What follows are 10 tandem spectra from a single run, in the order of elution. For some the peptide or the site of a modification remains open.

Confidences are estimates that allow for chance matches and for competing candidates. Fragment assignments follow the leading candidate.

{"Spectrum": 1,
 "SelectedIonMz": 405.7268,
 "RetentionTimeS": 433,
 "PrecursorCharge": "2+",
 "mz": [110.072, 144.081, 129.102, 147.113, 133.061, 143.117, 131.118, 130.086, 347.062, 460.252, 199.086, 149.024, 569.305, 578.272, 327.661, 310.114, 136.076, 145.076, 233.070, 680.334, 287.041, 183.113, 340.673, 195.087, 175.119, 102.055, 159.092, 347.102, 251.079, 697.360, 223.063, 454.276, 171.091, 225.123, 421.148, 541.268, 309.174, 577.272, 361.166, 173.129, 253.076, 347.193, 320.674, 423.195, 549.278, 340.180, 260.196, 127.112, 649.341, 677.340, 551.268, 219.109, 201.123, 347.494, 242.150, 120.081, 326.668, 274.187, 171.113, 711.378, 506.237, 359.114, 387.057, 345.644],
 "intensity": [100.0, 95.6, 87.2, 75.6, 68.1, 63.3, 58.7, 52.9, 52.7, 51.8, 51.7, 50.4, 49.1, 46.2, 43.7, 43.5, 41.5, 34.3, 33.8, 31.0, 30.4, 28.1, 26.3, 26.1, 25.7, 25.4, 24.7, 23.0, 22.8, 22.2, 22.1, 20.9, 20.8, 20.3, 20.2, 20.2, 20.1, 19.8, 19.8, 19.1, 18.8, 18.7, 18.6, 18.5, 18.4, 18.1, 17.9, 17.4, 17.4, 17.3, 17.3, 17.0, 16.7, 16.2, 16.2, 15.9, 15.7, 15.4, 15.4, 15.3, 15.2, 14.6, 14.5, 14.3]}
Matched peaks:
y1 +K: 147.113
y2 +I: 260.196
y4 +GH: 454.276
y5 +D: 569.305
y6 +Q: 697.360
b2 +LQ: 242.150
b5 +DGH: 551.268
y1-H2O: 129.102
y1-NH3: 130.086
y6-NH3: 680.334
y6-H2O 2+: 340.180
y6-NH3 2+: 340.673
b2-NH3: 225.123
DGH internal: 310.114
H immonium: 110.072
Putative peptide: LQDGHIK
Assignment confidence: 95%
Alternatives: none in contention

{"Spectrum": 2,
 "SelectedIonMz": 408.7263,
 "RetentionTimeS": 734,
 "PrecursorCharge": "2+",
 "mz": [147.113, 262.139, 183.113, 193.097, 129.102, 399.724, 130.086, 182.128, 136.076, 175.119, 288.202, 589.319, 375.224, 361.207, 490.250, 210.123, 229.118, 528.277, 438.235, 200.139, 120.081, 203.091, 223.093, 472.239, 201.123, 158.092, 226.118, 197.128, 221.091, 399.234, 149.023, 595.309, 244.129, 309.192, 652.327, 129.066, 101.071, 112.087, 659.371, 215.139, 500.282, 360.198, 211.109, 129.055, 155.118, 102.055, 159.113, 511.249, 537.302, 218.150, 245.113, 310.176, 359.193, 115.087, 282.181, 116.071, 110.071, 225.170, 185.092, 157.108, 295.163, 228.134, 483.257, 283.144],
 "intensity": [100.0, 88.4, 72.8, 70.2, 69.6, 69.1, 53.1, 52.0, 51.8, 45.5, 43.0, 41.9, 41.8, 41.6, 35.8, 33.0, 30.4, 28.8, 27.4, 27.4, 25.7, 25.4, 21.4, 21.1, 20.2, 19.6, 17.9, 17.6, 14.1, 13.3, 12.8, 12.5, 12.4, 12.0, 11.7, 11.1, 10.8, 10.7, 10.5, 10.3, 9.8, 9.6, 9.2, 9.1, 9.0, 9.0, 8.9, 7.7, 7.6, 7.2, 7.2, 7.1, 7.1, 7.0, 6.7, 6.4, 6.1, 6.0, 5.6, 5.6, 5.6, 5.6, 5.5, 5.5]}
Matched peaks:
y1 +K: 147.113
y2 +D: 262.139
y3 +V: 361.207
y4 +E: 490.250
y5 +V: 589.319
y5 2+: 295.163
b2 +QV: 228.134
y1-H2O: 129.102
y1-NH3: 130.086
y2-H2O: 244.129
y2-NH3: 245.113
y4-H2O: 472.239
b2-H2O: 210.123
b2-NH3: 211.109
b3-H2O: 309.192
b3-NH3: 310.176
b4-H2O: 438.235
b5-H2O: 537.302
b6-H2O: 652.327
a1: 101.071
a2: 200.139
precursor-H2O 2+: 399.724
VE-CO internal: 201.123
VE internal: 229.118
E immonium: 102.055
Putative peptide: QVVEVDK
Assignment confidence: 99%
Alternatives: none in contention

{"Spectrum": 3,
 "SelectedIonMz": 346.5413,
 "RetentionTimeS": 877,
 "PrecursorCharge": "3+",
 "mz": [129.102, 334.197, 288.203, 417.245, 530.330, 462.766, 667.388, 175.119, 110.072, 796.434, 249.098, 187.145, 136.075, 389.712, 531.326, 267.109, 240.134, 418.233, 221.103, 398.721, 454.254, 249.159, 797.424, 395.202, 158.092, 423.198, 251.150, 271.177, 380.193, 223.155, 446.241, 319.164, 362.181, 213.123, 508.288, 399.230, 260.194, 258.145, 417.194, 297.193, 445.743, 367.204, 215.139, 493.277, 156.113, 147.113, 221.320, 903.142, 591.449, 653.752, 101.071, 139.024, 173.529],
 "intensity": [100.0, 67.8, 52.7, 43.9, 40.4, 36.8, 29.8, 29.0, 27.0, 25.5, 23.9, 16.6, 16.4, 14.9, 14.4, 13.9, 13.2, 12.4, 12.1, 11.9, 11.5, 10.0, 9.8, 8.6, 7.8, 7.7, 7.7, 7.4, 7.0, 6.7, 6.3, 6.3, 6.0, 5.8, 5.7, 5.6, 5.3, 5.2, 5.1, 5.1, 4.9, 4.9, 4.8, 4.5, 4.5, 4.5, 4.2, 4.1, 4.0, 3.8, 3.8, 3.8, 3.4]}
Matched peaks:
y1 +R: 175.119
y2 +L: 288.203
y5 +EHI: 667.388
y5 2+: 334.197
y6 +E: 796.434
y6 2+: 398.721
b5 2+: 319.164
y1-NH3: 158.092
y2-NH3: 271.177
y6-H2O 2+: 389.712
b6-NH3 2+: 367.204
EHI-H2O internal: 362.181
EHI internal: 380.193
EHIL internal: 493.277
H immonium: 110.072
Putative peptide: KIEEHILR
Assignment confidence: 45%
Alternatives: KIEHEILR - 45%
Two adjacent residues could be the other way round.
Looks chimeric with: SGIHLLEIR, 3+, precursor 346.54. Ions: b3 258.145, b4 395.202, y3 417.245, b5 508.288, y4 530.330

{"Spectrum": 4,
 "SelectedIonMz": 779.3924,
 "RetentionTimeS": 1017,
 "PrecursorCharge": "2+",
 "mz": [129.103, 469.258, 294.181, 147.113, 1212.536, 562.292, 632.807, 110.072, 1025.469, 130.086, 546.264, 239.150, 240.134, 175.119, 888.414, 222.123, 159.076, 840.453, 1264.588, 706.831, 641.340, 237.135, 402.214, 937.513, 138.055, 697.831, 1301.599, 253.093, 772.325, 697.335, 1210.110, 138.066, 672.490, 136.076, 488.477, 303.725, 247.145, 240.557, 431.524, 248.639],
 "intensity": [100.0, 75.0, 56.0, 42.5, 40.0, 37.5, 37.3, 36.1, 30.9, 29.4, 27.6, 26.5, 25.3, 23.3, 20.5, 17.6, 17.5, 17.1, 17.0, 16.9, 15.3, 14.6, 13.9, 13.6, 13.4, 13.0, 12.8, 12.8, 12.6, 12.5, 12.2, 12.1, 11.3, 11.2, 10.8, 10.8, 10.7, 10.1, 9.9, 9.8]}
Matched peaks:
y1 +K: 147.113
y2 +F: 294.181
y4 +HD: 546.264
y7 +VQD: 888.414
y8 +H: 1025.469
y10 +YL: 1301.599
b10: 1264.588
b10 2+: 632.807
y1-H2O: 129.103
y1-NH3: 130.086
y6-NH3: 772.325
y11-NH3 2+: 706.831
b2-H2O: 239.150
b2-NH3: 240.134
b3-H2O: 402.214
b11-H2O 2+: 697.335
b11-NH3 2+: 697.831
HV internal: 237.135
DH internal: 253.093
H immonium: 110.072
Y immonium: 136.076
Putative peptide: KQYLHVQDHDFK
Assignment confidence: 90%
Alternatives: none in contention

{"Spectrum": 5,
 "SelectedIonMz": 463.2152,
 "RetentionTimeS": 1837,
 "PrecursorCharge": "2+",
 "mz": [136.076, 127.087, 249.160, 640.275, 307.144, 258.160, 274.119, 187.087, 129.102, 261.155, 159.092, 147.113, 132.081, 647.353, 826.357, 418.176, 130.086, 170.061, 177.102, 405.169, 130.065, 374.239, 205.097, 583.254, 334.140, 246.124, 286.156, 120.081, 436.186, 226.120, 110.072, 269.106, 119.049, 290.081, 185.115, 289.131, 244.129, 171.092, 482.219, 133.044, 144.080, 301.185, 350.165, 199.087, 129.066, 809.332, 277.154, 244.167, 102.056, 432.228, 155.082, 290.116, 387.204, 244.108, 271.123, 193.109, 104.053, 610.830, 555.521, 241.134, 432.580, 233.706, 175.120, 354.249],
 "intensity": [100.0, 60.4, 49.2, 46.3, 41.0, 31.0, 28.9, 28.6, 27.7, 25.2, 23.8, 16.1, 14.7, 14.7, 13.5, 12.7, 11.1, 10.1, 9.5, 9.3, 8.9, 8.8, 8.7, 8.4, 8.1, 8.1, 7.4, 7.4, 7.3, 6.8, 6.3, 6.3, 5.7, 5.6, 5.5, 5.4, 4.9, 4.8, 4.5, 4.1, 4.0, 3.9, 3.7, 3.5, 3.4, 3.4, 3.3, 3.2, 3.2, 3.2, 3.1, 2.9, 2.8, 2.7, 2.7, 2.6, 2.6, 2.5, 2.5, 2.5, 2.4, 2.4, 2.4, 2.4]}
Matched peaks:
y1 +K: 147.113
y2 +C[Carbamidomethyl]: 307.144
y3 +E: 436.186
y4 +F: 583.254
y5 +G: 640.275
y6 +W: 826.357
b2 +VW: 286.156
y1-H2O: 129.102
y1-NH3: 130.086
y2-H2O: 289.131
y2-NH3: 290.116
y3-H2O: 418.176
y6-NH3: 809.332
y6-NH3 2+: 405.169
a2: 258.160
GFE internal: 334.140
E immonium: 102.056
F immonium: 120.081
C(cam) immonium: 133.044
W immonium: 159.092
Putative peptide: VWGFEC[Carbamidomethyl]K
Assignment confidence: 99%
Alternatives: none in contention

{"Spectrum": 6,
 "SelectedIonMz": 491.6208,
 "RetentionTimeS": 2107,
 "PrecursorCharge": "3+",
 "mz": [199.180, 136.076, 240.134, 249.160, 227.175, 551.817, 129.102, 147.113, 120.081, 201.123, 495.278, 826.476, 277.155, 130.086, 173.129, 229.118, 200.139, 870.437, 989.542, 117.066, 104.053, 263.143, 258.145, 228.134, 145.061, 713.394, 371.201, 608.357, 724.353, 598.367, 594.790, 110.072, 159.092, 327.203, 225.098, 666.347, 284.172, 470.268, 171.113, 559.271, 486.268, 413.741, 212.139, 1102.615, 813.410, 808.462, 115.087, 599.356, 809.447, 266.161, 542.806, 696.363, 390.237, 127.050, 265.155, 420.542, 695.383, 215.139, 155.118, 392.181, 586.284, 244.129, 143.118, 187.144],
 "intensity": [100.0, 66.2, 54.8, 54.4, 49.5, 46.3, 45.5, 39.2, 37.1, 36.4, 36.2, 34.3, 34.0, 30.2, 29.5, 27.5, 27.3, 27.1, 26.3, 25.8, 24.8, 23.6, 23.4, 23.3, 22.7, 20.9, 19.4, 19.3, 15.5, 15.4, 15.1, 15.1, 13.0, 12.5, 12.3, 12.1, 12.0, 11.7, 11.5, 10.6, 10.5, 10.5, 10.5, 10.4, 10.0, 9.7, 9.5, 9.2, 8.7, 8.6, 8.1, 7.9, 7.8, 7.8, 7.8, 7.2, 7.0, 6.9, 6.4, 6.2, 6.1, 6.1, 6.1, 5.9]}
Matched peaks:
y1 +K: 147.113
y2 +H: 284.172
y3 +S: 371.201
y4 +V: 470.268
y5 +K: 598.367
y6 +D: 713.394
y7 +L: 826.476
y7 2+: 413.741
y8 +Y: 989.542
y8 2+: 495.278
y9 +L: 1102.615
y9 2+: 551.817
y10 2+ +I: 608.357
b2 +GS: 145.061
b3 +L: 258.145
y1-H2O: 129.102
y1-NH3: 130.086
y2-H2O: 266.161
y6-H2O: 695.383
y6-NH3: 696.363
y7-H2O: 808.462
y7-NH3: 809.447
y8-H2O 2+: 486.268
y9-H2O 2+: 542.806
y10-H2O 2+: 599.356
b2-H2O: 127.050
b3-H2O: 240.134
a2: 117.066
SL-CO internal: 173.129
LI-CO internal: 199.180
SL internal: 201.123
SH internal: 225.098
LI internal: 227.175
LD internal: 229.118
DK internal: 244.129
LY-CO internal: 249.160
LY internal: 277.155
ILY internal: 390.237
YLD internal: 392.181
H immonium: 110.072
Y immonium: 136.076
Putative peptide: GSLILYLDKVSHK
Assignment confidence: 99%
Alternatives: none in contention

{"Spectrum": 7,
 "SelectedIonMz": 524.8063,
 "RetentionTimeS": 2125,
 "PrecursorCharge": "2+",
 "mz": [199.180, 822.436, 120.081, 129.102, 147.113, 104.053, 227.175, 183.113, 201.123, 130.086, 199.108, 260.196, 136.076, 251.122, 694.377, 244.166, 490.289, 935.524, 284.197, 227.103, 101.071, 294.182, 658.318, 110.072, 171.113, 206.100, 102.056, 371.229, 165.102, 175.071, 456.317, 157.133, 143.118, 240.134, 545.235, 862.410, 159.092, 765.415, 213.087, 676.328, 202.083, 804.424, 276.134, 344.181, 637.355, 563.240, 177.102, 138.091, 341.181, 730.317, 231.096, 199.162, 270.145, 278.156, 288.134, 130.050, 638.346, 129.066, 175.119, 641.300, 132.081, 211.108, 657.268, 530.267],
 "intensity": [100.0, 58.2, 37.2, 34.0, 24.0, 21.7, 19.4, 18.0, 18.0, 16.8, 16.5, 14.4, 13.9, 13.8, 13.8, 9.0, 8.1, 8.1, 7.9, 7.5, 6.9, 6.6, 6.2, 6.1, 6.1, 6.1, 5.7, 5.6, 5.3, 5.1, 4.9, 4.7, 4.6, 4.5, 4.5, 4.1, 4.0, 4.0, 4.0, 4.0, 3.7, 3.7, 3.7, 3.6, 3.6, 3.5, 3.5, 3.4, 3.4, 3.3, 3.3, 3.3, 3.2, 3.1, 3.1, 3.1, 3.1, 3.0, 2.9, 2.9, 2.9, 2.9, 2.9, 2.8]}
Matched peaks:
y1 +K: 147.113
y2 +L: 260.196
y4 +TE: 490.289
y5 +F: 637.355
y6 +G: 694.377
y7 +A: 765.415
y8 +G: 822.436
y9 +L: 935.524
b2 +LL: 227.175
b3 +G: 284.197
y1-H2O: 129.102
y1-NH3: 130.086
y3-H2O: 371.229
y8-H2O: 804.424
a2: 199.180
GA-CO internal: 101.071
GA internal: 129.066
LG-CO internal: 143.118
LG internal: 171.113
TE-H2O internal: 213.087
TE internal: 231.096
AGF internal: 276.134
TEL internal: 344.181
E immonium: 102.056
F immonium: 120.081
Putative peptide: LLGAGFTELK
Assignment confidence: 99%
Alternatives: none in contention

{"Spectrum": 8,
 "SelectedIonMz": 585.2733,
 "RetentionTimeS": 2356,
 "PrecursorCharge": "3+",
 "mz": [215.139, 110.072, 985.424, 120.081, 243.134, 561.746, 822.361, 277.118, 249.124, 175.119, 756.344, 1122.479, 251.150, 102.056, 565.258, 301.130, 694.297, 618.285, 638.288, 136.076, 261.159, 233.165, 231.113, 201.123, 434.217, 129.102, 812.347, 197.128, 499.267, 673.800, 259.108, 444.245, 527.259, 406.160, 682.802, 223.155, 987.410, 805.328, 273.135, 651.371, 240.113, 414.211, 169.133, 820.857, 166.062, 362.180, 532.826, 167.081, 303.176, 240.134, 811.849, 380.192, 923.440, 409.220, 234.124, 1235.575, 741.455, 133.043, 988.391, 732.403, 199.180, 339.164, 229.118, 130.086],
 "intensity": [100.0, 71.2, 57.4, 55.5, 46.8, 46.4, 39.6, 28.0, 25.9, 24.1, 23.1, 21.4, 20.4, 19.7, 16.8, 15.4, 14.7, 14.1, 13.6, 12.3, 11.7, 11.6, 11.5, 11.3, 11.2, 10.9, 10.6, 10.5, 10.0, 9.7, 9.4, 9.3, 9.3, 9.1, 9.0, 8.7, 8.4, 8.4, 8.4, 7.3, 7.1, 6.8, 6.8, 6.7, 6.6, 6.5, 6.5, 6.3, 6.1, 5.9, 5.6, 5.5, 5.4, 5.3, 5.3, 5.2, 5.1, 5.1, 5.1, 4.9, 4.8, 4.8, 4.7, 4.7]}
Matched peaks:
y1 +R: 175.119
y2 +Q: 303.176
y3 +M: 434.217
y4 +M: 565.258
y5 +E: 694.297
y6 +Q: 822.361
y7 +Y: 985.424
y8 +H: 1122.479
y8 2+: 561.746
y9 +L: 1235.575
y9 2+: 618.285
y10 2+ +E: 682.802
y11 2+ +F: 756.344
y12 2+ +E: 820.857
b2 +IE: 243.134
y6-NH3: 805.328
y10-H2O 2+: 673.800
y12-H2O 2+: 811.849
y12-NH3 2+: 812.347
a2: 215.139
LH-CO internal: 223.155
EF-CO internal: 249.124
LH internal: 251.150
EF-H2O internal: 259.108
HY-CO internal: 273.135
EF internal: 277.118
HY internal: 301.130
ELH-H2O internal: 362.180
ELH internal: 380.192
EFE internal: 406.160
LHY internal: 414.211
FELH internal: 527.259
E immonium: 102.056
H immonium: 110.072
F immonium: 120.081
Y immonium: 136.076
Putative peptide: IEFELHYQEMMQR
Assignment confidence: 99%
Alternatives: none in contention

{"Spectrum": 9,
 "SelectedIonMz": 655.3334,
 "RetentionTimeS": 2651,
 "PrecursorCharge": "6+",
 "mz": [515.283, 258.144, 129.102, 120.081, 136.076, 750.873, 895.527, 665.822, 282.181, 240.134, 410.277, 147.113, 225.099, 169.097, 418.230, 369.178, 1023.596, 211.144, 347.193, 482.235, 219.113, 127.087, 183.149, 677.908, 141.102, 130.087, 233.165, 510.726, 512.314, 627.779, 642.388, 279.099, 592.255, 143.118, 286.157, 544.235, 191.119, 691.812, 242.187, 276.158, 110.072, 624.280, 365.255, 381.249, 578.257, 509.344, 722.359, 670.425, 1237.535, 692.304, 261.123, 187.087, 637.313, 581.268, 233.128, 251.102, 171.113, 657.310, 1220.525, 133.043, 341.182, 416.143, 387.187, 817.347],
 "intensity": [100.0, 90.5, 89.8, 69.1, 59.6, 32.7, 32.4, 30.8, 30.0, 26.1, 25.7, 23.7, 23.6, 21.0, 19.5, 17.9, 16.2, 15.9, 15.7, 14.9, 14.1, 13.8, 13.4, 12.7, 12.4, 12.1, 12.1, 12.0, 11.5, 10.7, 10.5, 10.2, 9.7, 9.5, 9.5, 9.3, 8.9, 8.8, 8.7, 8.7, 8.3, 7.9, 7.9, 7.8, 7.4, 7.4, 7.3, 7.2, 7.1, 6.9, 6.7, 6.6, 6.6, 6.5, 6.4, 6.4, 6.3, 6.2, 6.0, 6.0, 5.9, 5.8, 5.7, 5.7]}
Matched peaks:
y1 +K: 147.113
y2 +E: 276.158
y3 +A: 347.193
y4 +A: 418.230
y5 +P: 515.283
y5 2+: 258.144
y9: 895.527
y10 2+ +K: 512.314
y12 2+ +FI: 642.388
y13 2+ +A: 677.908
b2 +SH: 225.099
b4 +KE: 482.235
b8 2+: 510.726
b9 2+ +Y: 592.255
b10 2+ +A: 627.779
b12 2+ +GA: 691.812
b22 2+: 1237.535
y1-H2O: 129.102
y1-NH3: 130.087
PA-CO internal: 141.102
VA-CO internal: 143.118
PA internal: 169.097
VA internal: 171.113
PL-CO internal: 183.149
AF-CO internal: 191.119
PL internal: 211.144
AF internal: 219.113
PY-CO internal: 233.128
PAA internal: 240.134
LK internal: 242.187
YD-CO internal: 251.102
PY internal: 261.123
YD internal: 279.099
PLA internal: 282.181
PAAE internal: 369.178
PLAV internal: 381.249
KPLA internal: 410.277
H immonium: 110.072
F immonium: 120.081
C(cam) immonium: 133.043
Y immonium: 136.076
Putative peptide: SHKEPYYDYAGAFQC[Carbamidomethyl]LKDGAGDVAFIKPLAVPAAEK
Assignment confidence: 90%
Alternatives: none in contention

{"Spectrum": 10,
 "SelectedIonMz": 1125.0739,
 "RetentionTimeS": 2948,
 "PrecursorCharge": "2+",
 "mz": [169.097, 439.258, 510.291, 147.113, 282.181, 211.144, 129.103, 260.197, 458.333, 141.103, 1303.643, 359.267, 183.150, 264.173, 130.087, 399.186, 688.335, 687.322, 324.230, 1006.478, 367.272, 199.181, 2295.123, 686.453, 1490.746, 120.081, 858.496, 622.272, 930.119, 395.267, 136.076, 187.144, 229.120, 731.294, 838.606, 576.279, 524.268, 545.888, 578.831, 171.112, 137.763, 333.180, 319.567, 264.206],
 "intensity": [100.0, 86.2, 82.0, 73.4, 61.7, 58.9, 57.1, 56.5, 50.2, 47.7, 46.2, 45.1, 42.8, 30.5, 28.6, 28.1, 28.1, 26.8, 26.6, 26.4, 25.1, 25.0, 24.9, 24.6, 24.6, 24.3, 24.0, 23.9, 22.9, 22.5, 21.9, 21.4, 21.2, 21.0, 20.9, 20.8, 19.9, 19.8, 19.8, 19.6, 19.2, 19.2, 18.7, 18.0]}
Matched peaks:
y1 +K: 147.113
y2 +L: 260.197
y3 +V: 359.267
y4 +V: 458.333
y6 +EV: 686.453
y8 +GD: 858.496
y12: 1303.643
b2 +AP: 169.097
b3 +L: 282.181
b4 +L: 395.267
b5 +D: 510.291
y1-H2O: 129.103
y1-NH3: 130.087
b3-H2O: 264.173
a2: 141.103
a4: 367.272
GL internal: 171.112
PL-CO internal: 183.150
PL internal: 211.144
LD internal: 229.120
PLL internal: 324.230
PLLD internal: 439.258
Y immonium: 136.076
Putative peptide: APLLDYSSVDC[Carbamidomethyl]GLGDEVVVLK
Assignment confidence: 99%
Alternatives: none in contention

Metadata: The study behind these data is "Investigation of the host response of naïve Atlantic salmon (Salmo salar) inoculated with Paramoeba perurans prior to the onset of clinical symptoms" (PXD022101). Origin (species): Salmo salar. Naive Atlantic salmon were challenged with the amoeba Paramoeba perurans, the cause of amoebic gill disease, and gill and serum were sampled from unchallenged controls and at 2, 3, 4, 7, 9, 11 and 14 days post-inoculation (four fish per timepoint). Label-free proteomics compared each timepoint with naive controls to characterise the early host immune response. This deposit holds serum runs only. Enzymatic digestion was performed using trypsin. Spectra were recorded on Q Exactive using HCD fragmentation.